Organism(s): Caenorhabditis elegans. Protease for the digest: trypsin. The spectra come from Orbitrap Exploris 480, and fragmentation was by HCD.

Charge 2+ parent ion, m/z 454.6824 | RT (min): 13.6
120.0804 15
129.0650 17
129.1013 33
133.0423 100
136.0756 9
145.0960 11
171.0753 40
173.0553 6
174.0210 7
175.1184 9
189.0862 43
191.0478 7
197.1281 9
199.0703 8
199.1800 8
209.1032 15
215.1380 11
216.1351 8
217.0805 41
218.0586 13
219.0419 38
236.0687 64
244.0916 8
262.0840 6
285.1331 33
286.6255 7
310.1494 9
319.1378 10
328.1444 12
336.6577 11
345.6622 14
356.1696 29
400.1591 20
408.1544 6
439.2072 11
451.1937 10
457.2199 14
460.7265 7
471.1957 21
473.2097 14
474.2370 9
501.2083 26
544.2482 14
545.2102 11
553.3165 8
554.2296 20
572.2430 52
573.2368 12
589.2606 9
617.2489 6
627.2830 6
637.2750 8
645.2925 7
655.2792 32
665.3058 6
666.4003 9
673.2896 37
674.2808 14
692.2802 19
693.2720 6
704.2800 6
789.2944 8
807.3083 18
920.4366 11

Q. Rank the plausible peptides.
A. TDFHATC[Carbamidomethyl]G - almost certain

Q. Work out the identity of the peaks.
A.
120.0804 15 immonium F
129.0650 17 ?
129.1013 33 ?
133.0423 100 immonium C(cam)
136.0756 9 ?
145.0960 11 ?
171.0753 40 ?
173.0553 6 ?
174.0210 7 ?
175.1184 9 ?
189.0862 43 a2
191.0478 7 ?
197.1281 9 ?
199.0703 8 b2-18
199.1800 8 ?
209.1032 15 ?
215.1380 11 ?
216.1351 8 ?
217.0805 41 b2
218.0586 13 y2-18
219.0419 38 ?
236.0687 64 y2
244.0916 8 ?
262.0840 6 ?
285.1331 33 ?
286.6255 7 b5^2
310.1494 9 int(HAT)
319.1378 10 ?
328.1444 12 b6-18^2
336.6577 11 ?
345.6622 14 ?
356.1696 29 int(FHA)
400.1591 20 int(DFH)
408.1544 6 y4
439.2072 11 ?
451.1937 10 ?
457.2199 14 int(FHAT)
460.7265 7 ?
471.1957 21 int(DFHA)
473.2097 14 a4
474.2370 9 ?
501.2083 26 b4
544.2482 14 a5
545.2102 11 y5
553.3165 8 ?
554.2296 20 b5-18
572.2430 52 b5
573.2368 12 ?
589.2606 9 ?
617.2489 6 ?
627.2830 6 ?
637.2750 8 ?
645.2925 7 a6
655.2792 32 b6-18
665.3058 6 ?
666.4003 9 ?
673.2896 37 b6
674.2808 14 ?
692.2802 19 y6
693.2720 6 ?
704.2800 6 ?
789.2944 8 y7-18
807.3083 18 y7
920.4366 11 ?

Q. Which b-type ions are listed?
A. b2, b4, b5 and b6.

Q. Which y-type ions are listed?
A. y2, y4, y5, y6 and y7.

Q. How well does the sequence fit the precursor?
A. The theoretical value, m/z 454.6820, yields a relative error of +0.9 ppm.

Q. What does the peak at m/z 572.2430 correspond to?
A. The identity of the m/z 572.2430 peak is b5: the first 5 residues (TDFHA), charge 1+.